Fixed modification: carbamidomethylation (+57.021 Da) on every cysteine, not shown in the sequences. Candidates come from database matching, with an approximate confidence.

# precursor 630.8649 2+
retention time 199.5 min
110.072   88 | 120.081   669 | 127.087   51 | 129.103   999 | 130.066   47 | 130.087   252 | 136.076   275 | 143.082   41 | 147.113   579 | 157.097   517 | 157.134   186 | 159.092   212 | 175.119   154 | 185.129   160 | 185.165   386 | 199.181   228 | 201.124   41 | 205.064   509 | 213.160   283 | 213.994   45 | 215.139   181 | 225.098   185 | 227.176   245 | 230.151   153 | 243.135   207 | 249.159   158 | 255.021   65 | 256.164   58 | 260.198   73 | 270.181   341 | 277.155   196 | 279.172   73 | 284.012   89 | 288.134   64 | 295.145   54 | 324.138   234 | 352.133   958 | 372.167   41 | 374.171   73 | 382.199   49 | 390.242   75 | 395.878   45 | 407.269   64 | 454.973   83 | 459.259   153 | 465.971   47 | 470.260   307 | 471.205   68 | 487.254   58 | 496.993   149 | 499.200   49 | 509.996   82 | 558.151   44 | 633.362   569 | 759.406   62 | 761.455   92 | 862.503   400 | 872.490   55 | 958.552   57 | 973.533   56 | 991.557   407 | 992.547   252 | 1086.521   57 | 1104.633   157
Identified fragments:
| m/z | ion |
|---|---|
| 120.08 | imm(F) |
| 129.10 | a1 |
| 130.09 | y1-17 |
| 147.11 | y1 |
| 157.10 | b1 |
| 215.14 | int LE-28 |
| 230.15 | int TK |
| 243.14 | int LE |
| 260.20 | y2 |
| 270.18 | b2 |
| 374.17 | int PEF |
| 390.24 | y3-17 |
| 407.27 | y3 |
| 487.25 | int PEFL |
| 633.36 | y5 |
| 761.46 | y6 |
| 862.50 | y7 |
| 973.53 | y8-18 |
| 991.56 | y8 |
| 1104.63 | y9 |
Match: (+43.01)-LLETKPEFLK (99%)
Modifications: carbamylation on the N-terminus | Elemental formula: C59H97N13O17 | Theoretical neutral mass: 1259.7125 Da | Precursor mass error: +2.1 ppm | Intensity explained: 47% | Backbone bonds with an ion: 8 of 9 | Protein: Rho GTPase-activating protein 35 (ARHGAP35, Q9NRY4) | Organism: Homo sapiens | Residues the ladder does not order: P6-E7

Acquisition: The analysed material came from Homo sapiens. Conditions of this sample: strain: HEK293T; material: cells; method: Q Exactive, data-dependent MS/MS. Digestion of the proteins employed trypsin. Fragmented by HCD.